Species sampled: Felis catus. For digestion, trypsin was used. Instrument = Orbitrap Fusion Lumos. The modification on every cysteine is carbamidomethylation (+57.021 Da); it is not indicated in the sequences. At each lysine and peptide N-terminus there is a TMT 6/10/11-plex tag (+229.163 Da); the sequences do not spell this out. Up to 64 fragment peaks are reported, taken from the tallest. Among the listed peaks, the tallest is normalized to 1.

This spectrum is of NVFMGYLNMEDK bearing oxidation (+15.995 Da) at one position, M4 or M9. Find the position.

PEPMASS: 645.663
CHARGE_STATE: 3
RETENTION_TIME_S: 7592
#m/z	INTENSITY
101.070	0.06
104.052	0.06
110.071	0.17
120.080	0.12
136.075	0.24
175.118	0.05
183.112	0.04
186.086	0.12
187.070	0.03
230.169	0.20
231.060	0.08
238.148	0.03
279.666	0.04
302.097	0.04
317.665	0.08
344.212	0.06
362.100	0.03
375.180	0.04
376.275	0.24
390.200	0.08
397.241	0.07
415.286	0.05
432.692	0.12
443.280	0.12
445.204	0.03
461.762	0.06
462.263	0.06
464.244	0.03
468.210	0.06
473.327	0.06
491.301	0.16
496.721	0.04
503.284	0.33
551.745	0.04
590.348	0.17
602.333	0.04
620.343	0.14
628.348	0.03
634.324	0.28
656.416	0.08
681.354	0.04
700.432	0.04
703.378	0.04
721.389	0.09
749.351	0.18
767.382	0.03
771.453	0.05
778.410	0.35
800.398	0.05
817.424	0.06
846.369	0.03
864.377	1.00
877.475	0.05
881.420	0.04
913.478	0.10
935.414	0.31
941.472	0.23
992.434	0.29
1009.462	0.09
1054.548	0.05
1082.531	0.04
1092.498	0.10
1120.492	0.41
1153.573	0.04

Answer: M9 (NVFMGYLNM(+15.99)EDK). There is a fit between b4 at 721.389, b5 at 778.410 and b6 at 941.472 and M9, and none between b4 at 721.389, b5 at 778.410 and b6 at 941.472 and M4.

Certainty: near certain, 99%
Identified fragments: 376.275 is y1 | 491.301 is y2 | 620.343 is y3 | 767.382 is y4 | 881.420 is y5 | 344.212 is b1 | 443.280 is b2 | 590.348 is b3 | 721.389 is b4 | 778.410 is b5 | 941.472 is b6 | 1054.548 is b7 | 602.333 is y3-H2O | 817.424 is y5-CH4SO | 703.378 is b4-H2O | 415.286 is a2 | 913.478 is a6 | 104.052 is imm M | 120.080 is imm F | 136.075 is imm Y | 230.169 is cleaved tag